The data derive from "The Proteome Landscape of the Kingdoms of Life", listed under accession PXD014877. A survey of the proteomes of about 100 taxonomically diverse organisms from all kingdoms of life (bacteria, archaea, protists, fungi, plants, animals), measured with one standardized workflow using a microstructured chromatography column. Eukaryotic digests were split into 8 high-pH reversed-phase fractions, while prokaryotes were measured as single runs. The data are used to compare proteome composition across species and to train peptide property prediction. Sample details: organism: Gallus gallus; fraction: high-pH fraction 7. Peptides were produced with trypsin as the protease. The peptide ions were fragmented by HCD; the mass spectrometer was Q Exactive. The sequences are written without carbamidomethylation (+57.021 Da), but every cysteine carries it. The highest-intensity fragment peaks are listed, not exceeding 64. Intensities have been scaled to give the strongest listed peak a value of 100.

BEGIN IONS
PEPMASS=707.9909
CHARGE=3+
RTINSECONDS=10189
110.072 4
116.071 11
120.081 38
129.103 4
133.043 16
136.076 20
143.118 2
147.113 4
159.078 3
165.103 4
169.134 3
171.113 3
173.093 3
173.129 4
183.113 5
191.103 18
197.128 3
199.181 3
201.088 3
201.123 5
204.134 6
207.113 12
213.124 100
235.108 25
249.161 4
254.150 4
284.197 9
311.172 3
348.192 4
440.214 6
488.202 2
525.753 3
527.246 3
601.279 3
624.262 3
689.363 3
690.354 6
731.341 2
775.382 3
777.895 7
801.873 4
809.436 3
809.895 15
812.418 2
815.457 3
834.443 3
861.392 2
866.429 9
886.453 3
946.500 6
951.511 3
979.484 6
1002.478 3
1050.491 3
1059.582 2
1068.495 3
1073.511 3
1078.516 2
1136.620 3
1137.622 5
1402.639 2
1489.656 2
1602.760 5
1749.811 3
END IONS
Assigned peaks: 116.071 = y1 | 213.124 = y2 | 861.392 = y14^2 | 201.123 = b2 | 601.279 = b6 | 979.484 = b9 | 1602.760 = b14 | 801.873 = b14^2 | 1749.811 = b15 | 183.113 = b2-18 | 254.150 = b3-18 | 173.129 = a2 | 159.078 = int(SA) | 173.093 = int(AE-28) | 201.088 = int(AE) | 624.262 = int(PYFTD) | 110.072 = Imm-H | 120.081 = Imm-F | 133.043 = Imm-C(cam) | 136.076 = Imm-Y
Sequences that fit:
#1 ISAEEALQHPYFTDFCPP, probability 90%
PTMs: only the fixed ones
Calculated mass: 2120.9513 Da
Backbone bonds with an ion: 8 of 17
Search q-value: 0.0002
Source protein: Cell division protein kinase 5 (Cdk5, B6E1W1)
Taxon: Gallus gallus